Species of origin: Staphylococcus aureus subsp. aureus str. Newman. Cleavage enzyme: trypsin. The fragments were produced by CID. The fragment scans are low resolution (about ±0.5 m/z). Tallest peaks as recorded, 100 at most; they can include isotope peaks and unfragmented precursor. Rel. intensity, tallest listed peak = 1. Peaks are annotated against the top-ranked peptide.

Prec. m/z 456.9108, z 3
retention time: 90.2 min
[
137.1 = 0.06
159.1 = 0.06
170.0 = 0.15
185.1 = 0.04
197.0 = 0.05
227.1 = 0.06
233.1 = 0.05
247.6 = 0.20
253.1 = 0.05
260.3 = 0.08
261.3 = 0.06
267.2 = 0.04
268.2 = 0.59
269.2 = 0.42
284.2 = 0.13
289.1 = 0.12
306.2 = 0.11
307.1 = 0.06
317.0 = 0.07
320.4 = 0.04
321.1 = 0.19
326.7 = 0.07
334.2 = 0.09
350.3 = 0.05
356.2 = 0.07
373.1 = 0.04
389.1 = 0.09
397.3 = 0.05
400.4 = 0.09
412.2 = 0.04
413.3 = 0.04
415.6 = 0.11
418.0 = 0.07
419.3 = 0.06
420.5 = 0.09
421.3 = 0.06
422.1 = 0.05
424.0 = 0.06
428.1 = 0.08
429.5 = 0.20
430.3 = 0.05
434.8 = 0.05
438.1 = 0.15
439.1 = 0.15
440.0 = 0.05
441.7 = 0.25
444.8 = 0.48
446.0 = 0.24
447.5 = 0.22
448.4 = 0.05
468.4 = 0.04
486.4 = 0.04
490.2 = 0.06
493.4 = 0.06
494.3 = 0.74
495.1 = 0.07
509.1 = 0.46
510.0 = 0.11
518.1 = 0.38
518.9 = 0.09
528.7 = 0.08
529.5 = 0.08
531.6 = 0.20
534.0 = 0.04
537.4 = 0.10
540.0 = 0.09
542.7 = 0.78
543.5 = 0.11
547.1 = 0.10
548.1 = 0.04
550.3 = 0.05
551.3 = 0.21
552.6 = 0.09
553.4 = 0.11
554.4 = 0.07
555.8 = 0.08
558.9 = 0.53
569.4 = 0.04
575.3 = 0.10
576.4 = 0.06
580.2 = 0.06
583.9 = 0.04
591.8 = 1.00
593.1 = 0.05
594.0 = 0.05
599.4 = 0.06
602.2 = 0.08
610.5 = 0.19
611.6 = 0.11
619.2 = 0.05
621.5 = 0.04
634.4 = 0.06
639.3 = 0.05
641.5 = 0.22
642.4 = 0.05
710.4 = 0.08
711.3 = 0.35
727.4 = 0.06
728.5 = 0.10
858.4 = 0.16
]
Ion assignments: 247.6 y4++, 268.2 y2+, 306.2 a2+, 321.1 y5++, 334.2 b2+, 397.3 y3+, 429.5 b6-H2O++, 438.1 b6++, 494.3 y4+, 495.1 y4+ M+1, 518.1 y8++, 551.3 b8++, 591.8 y9++, 641.5 y5+, 642.4 y5+ M+1, 728.5 b5+
Peptide: WFEEK(+8.01)FPEIK(+8.01) (0.99)
Mods: a heavy SILAC label on K5 and a heavy SILAC label on K10
Molecular formula: C55[13C]12H93N9[15N]4O17
Intensity explained: 32%
Cleavages seen: 6 of 9
From protein: Peptide chain release factor 3 (prfC, A6QFN0)
Observed mass: 1367.711 Da
Order not shown by the fragments: E3-K5, I9-K10